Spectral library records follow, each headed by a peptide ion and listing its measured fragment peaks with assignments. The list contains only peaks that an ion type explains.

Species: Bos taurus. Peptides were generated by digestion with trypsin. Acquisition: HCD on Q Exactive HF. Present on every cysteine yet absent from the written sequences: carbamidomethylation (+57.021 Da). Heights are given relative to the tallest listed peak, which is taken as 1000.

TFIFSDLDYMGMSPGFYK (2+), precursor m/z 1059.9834
147.113(92) y1+,201.124(34) internal DL-CO,221.129(655) a2+,229.118(32) internal DL,231.113(31) b2-H2O+,233.166(107) internal FI-CO,235.108(42) internal FS,249.123(1000) b2+,261.160(128) internal FI,302.149(72) internal PGF,
310.176(193) y2+,344.194(33) b3-H2O+,350.134(68) internal FSD,362.208(354) b3+,431.178(34) internal SDLD,457.244(60) y3+,463.217(90) internal IFSD,465.217(51) internal PGFY,509.276(37) b4+,514.268(57) y4+,
611.320(831) y5+,693.325(58) b6-H2O+,698.351(360) y6+,711.334(63) b6+,824.426(33) b7+,829.388(76) y7+,886.413(424) y8+,1017.454(243) y9+,1180.521(231) y10+,1295.546(246) y11+,
1523.657(105) y13+,1610.688(200) y14+,1757.771(163) y15+
Conf.: firm